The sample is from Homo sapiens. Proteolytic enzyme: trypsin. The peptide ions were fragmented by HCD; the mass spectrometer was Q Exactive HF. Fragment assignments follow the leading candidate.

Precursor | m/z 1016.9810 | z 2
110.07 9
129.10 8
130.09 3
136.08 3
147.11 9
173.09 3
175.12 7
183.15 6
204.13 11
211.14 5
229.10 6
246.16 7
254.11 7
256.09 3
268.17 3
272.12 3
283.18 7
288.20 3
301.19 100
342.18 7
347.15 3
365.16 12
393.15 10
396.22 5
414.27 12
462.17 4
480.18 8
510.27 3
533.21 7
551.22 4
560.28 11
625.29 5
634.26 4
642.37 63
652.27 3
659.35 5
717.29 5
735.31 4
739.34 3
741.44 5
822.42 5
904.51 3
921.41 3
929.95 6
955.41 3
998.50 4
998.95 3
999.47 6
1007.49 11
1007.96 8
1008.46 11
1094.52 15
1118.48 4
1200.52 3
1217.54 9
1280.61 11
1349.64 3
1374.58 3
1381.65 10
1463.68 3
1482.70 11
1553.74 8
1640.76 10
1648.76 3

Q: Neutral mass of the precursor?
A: Neutral mass: 2031.947 Da; formula: (m/z − 1.00728) × 2.

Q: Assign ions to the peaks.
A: 129.10 [y1-H2O] | 130.09 [y1-NH3] | 136.08 [immonium Y] | 147.11 [y1] | 183.15 [int(PL-CO)] | 204.13 [y2] | 211.14 [int(PL)] | 229.10 [int(PM)] | 254.11 [b3-H2O] | 268.17 [int(PLG)] | 272.12 [b3] | 283.18 [y3-H2O] | 301.19 [y3] | 342.18 [int(PML)] | 396.22 [int(PLGQ)] | 414.27 [y4] | 510.27 [int(PLGQN)] | 625.29 [int(PLGQND)] | 642.37 [y6] | 741.44 [y7] | 904.51 [y8] | 929.95 [y17 2+] | 1008.46 [p-NH3 2+] | 1349.64 [y12] | 1374.58 [b13-NH3] | 1463.68 [y13] | 1648.76 [y15]

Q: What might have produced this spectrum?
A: SSPLGQNDNSEYVPMLPGK
ID confidence: fairly confident